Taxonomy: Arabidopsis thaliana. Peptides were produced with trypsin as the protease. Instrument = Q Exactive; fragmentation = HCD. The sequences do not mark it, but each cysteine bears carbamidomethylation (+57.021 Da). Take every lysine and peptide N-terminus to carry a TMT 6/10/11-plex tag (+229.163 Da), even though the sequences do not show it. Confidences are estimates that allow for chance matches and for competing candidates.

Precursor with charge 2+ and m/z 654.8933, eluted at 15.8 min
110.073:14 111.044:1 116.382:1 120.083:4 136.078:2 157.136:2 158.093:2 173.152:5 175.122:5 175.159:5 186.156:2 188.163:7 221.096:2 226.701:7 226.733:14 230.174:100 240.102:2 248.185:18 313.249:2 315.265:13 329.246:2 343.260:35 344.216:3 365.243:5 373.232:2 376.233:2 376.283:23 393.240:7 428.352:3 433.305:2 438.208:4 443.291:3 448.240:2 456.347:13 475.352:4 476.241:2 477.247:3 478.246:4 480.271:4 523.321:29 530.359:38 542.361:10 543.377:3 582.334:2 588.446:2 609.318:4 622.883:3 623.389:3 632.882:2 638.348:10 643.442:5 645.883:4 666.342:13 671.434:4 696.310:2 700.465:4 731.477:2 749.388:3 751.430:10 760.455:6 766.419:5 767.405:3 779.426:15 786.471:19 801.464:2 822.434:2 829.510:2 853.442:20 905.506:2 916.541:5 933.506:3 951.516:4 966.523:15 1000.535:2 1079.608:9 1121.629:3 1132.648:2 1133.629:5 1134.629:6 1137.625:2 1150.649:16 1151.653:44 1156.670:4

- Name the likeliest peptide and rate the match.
  YSEGLPGK (confidence 0.99)

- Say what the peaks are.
  136.08 is imm(Y), 230.17 is tag ion, 365.24 is a1, 376.28 is y1, 393.24 is b1, 433.31 is y2, 480.27 is b2, 530.36 is y3, 609.32 is b3, 638.35 is a4, 643.44 is y4, 645.88 is precursor-H2O^2+, 666.34 is b4, 700.47 is y5, 751.43 is a5, 779.43 is b5, 829.51 is y6, 905.51 is a7, 916.54 is y7, 933.51 is b7

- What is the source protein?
  Serine hydroxymethyltransferase 3, chloroplastic (SHM3, Q94JQ3), residues 130 to 137; it is shared, with other genes numbering 2.

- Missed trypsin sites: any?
  Missed sites: 0.

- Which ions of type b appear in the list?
  b1, b2, b3, b4, b5 and b7.